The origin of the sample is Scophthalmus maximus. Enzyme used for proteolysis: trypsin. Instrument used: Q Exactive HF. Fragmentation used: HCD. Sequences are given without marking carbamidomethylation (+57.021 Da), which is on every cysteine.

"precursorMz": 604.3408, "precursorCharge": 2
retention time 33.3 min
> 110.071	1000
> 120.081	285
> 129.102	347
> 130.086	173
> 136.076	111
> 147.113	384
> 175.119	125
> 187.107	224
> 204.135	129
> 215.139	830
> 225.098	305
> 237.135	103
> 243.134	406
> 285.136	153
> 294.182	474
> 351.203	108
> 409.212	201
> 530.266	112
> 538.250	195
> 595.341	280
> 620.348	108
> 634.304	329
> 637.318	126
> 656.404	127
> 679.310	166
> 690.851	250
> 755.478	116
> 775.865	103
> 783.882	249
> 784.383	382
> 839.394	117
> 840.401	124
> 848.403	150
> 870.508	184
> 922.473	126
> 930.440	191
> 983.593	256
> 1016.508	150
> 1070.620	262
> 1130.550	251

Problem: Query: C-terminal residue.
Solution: Arginine (R)

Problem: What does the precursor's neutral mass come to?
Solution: 1206.667 Da [(m/z − 1.00728) × 2].

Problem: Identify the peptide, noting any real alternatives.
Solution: HSLDVSAPLLR (99%)

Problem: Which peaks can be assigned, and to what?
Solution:
175.119 → y(1)
656.404 → y(6)
755.478 → y(7)
870.508 → y(8)
983.593 → y(9)
1070.620 → y(10)
225.098 → b(2)
595.341 → p-H2O++
110.071 → H immonium

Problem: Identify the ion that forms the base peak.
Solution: Assignment for m/z 110.071: H immonium, i.e. the immonium ion of histidine.